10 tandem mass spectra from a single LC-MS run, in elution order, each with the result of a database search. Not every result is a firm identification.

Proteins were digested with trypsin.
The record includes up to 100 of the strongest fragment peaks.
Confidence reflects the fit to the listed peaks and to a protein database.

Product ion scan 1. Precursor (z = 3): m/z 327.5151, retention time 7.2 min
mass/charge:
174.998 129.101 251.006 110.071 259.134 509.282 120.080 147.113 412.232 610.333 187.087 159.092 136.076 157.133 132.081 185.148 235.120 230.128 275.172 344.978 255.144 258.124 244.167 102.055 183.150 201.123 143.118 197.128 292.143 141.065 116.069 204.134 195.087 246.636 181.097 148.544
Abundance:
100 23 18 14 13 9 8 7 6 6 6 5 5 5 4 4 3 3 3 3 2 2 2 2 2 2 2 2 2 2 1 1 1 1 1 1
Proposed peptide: LAWTPHGAK (90%)
Ion assignments: 147.113 [y1], 275.172 [y3], 412.232 [y4], 509.282 [y5], 255.144 [y5^2+], 610.333 [y6], 129.101 [y1-H2O], 201.123 [y2-NH3], 246.636 [y5-NH3^2+], 157.133 [a2], 292.143 [int. PHG], 110.071 [immonium H], 159.092 [immonium W]

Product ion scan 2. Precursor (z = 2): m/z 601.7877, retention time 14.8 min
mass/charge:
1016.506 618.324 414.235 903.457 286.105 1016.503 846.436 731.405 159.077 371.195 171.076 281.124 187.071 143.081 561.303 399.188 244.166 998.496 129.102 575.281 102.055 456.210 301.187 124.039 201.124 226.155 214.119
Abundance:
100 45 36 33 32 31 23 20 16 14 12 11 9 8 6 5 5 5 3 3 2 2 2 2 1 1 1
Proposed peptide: no reliable match

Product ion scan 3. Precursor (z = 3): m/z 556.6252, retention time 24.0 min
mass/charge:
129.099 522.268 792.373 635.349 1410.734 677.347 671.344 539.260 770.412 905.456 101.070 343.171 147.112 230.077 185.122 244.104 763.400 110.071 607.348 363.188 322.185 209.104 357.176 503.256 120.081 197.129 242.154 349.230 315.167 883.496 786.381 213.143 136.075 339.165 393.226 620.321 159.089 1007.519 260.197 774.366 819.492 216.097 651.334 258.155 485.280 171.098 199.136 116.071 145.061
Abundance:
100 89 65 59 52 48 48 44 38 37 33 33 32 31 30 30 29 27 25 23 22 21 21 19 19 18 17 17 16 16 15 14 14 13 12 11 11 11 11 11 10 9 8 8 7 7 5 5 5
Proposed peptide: unassigned

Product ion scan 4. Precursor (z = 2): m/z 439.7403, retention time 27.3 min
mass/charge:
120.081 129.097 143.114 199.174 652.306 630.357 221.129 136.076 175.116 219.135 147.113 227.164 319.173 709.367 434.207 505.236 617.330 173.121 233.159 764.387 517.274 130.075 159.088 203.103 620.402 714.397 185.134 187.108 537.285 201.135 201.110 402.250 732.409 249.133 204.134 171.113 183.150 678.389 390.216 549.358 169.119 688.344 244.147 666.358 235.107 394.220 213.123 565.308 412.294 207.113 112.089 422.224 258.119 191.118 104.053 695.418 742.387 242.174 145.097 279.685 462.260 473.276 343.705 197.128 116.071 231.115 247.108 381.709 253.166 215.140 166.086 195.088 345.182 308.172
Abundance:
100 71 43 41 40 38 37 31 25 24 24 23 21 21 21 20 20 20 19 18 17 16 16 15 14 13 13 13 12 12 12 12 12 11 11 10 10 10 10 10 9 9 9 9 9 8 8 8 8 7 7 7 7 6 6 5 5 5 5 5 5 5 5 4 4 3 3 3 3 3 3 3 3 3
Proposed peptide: LLFADGSR (90%)
Ion assignments: 319.173 [y3], 505.236 [y5], 652.306 [y6], 617.330 [b6], 120.081 [immonium F]

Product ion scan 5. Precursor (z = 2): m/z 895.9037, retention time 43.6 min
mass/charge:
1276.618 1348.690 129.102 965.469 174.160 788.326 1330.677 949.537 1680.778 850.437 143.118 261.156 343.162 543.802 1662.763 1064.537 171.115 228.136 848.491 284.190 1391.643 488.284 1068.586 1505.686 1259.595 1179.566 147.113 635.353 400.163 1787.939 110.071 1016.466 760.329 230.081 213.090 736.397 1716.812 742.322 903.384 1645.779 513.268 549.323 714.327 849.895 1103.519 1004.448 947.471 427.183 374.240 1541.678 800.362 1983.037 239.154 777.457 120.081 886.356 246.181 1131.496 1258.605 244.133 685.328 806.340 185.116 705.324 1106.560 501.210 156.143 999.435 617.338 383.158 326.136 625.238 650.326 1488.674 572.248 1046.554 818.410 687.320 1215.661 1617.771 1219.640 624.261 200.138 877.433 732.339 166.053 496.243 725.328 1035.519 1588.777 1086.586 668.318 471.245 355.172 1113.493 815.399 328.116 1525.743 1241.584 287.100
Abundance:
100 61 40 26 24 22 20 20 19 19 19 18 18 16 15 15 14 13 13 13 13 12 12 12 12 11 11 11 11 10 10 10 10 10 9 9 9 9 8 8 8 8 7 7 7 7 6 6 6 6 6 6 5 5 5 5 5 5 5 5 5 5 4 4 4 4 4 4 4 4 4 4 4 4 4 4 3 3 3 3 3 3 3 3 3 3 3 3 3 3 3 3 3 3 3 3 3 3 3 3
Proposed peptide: unknown
A peptide near this m/z would explain some peaks: GLINDPDVDNTFNINK/2 at m/z 894.94, with 147.113 [y1], 261.156 [y2], 374.240 [y3], 488.284 [y4], 513.268 [b5], 635.353 [y5], 736.397 [y6], 850.437 [y7], 965.469 [y8], 1064.537 [y9], 1179.566 [y10], 1276.618 [y11], 1391.643 [y12], 1505.686 [y13]

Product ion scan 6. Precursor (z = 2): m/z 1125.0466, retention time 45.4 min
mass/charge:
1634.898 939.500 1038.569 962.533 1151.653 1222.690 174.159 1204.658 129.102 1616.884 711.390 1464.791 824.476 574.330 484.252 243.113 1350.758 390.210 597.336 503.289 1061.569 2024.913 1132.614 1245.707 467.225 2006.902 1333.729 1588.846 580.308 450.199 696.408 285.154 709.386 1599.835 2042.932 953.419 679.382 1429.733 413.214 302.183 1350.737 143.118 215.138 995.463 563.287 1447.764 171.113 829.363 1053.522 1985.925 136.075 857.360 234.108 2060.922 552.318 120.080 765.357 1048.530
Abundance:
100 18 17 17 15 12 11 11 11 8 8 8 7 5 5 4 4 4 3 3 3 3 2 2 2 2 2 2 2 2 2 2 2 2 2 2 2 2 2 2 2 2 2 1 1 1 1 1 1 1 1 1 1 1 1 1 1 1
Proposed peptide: unknown

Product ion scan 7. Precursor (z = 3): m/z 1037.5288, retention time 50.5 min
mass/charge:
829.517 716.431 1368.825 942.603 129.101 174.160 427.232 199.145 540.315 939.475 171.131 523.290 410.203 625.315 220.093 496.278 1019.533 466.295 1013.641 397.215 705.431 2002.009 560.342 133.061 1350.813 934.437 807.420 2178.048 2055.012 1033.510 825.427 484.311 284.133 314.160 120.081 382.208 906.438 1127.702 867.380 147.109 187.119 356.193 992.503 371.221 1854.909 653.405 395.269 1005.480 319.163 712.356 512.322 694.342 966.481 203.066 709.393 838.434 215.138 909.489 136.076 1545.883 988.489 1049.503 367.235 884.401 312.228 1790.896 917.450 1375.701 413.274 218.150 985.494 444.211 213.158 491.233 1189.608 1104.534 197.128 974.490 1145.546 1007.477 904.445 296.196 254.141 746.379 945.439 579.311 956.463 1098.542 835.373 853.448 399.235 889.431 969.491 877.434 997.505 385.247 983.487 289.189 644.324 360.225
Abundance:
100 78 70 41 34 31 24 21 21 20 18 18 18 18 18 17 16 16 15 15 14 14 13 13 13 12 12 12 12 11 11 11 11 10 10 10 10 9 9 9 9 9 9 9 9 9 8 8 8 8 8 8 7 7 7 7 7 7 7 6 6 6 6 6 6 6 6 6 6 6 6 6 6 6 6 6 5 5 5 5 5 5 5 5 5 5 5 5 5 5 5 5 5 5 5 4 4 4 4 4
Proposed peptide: unassigned

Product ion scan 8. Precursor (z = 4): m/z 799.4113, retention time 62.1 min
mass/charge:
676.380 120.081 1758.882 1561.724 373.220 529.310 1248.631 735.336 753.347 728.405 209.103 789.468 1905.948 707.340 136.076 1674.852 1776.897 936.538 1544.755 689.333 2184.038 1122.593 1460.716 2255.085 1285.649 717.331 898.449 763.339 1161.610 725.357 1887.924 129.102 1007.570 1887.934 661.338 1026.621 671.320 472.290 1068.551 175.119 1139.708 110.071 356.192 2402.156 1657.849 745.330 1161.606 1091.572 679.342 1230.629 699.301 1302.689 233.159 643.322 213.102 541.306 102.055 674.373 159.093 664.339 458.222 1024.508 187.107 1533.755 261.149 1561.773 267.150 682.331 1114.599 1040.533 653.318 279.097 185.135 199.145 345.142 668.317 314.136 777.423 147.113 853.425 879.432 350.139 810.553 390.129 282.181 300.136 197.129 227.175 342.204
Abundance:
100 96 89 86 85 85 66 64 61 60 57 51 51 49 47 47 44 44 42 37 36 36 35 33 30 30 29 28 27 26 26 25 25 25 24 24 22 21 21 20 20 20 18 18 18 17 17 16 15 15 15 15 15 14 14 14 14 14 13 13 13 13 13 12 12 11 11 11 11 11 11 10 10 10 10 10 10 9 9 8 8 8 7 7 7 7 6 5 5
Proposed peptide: none found

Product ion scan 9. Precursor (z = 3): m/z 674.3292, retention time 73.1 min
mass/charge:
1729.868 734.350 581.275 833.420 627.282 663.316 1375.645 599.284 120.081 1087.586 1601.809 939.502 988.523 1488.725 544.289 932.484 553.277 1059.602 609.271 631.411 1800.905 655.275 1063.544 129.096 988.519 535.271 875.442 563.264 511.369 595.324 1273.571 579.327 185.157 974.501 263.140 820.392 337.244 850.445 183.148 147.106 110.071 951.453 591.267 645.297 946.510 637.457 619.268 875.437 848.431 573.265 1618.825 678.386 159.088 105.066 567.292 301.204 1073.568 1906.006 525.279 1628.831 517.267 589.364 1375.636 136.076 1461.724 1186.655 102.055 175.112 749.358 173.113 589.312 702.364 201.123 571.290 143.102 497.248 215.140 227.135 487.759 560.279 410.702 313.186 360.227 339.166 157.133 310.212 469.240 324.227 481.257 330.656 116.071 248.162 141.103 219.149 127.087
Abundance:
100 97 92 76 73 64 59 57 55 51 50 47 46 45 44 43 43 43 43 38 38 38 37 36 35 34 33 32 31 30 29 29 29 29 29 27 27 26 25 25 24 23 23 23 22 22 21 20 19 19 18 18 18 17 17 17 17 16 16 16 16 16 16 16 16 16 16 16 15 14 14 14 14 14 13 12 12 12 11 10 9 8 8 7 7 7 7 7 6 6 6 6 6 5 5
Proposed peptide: HPDNITAAMMGGFVGSFLR (65%); alternatively something unlisted (35%)
Ion assignments: 579.327 [y5], 678.386 [y6], 939.502 [y9], 749.358 [b7], 820.392 [b8], 410.702 [b8^2+], 951.453 [b9], 663.316 [y13-H2O^2+], 330.656 [b6-H2O^2+], 110.071 [immonium H], 120.081 [immonium F]

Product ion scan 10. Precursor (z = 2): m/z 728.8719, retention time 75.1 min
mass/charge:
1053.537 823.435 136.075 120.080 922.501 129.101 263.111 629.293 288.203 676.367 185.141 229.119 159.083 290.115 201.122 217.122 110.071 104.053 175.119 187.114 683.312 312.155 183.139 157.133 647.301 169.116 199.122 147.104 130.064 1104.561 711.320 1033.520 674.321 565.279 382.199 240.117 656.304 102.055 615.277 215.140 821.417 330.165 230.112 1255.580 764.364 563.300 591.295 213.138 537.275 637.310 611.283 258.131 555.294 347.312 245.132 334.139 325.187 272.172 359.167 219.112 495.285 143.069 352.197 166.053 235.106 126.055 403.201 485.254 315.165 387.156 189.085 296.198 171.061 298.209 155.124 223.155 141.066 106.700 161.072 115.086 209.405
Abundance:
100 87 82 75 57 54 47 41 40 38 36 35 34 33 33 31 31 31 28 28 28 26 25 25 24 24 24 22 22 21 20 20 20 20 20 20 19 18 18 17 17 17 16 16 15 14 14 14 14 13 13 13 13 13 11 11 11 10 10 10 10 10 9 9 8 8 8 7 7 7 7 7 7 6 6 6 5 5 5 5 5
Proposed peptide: unknown